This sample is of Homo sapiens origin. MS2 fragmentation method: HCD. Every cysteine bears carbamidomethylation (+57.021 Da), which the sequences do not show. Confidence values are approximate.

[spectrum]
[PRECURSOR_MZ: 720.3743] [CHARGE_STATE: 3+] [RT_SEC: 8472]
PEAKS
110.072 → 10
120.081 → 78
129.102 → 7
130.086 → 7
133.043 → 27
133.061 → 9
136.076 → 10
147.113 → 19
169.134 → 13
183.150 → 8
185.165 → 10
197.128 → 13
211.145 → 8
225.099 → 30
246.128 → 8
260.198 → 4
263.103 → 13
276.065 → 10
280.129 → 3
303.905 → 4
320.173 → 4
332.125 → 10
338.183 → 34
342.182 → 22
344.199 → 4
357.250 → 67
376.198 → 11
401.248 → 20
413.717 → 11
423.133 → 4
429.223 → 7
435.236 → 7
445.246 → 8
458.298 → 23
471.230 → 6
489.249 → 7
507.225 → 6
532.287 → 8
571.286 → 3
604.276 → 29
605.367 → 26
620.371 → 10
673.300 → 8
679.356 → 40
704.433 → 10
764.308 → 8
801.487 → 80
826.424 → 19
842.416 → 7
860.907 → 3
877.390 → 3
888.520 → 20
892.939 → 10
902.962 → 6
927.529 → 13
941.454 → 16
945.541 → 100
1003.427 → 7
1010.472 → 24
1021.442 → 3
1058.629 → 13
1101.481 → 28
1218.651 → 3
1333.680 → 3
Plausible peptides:
#1 SHLPPFFDCLGSPVFTPIK, firm, 99%
PTMs: only the fixed ones | Calculated mass: 2158.0921 Da | Precursor error: +4.1 ppm | Bonds covered: 17 of 18 | Precursor neutral mass: 2158.101 Da | Order taken from the database: S1-H2
Fragment matches: immonium H = 110.072, immonium F = 120.081, y_1-H2O = 129.102, y_1-NH3 = 130.086, immonium C(cam) = 133.043, y_1 = 147.113, internal PV-CO = 169.134, internal LP-CO = 183.150, internal PV = 197.128, internal LP = 211.145, b_2 = 225.099, y_2 = 260.198, internal FD = 263.103, internal DC = 276.065, b_3-H2O = 320.173, b_3 = 338.183, internal PPF = 342.182, internal PVF = 344.199, y_3 = 357.250, y_7^2+ = 401.248, b_7^2+ = 413.717, internal FDC = 423.133, b_4 = 435.236, internal PVFT = 445.246, y_4 = 458.298, b_8^2+ = 471.230, internal PPFF = 489.249, internal PFFD = 507.225, b_5 = 532.287, internal PPFFD = 604.276, y_5 = 605.367, b_6 = 679.356, y_6 = 704.433, internal PPFFDC = 764.308, y_7 = 801.487, b_7 = 826.424, y_8 = 888.520, y_9-H2O = 927.529, b_8 = 941.454, y_9 = 945.541, y_10 = 1058.629, b_9 = 1101.481, y_11 = 1218.651, y_12 = 1333.680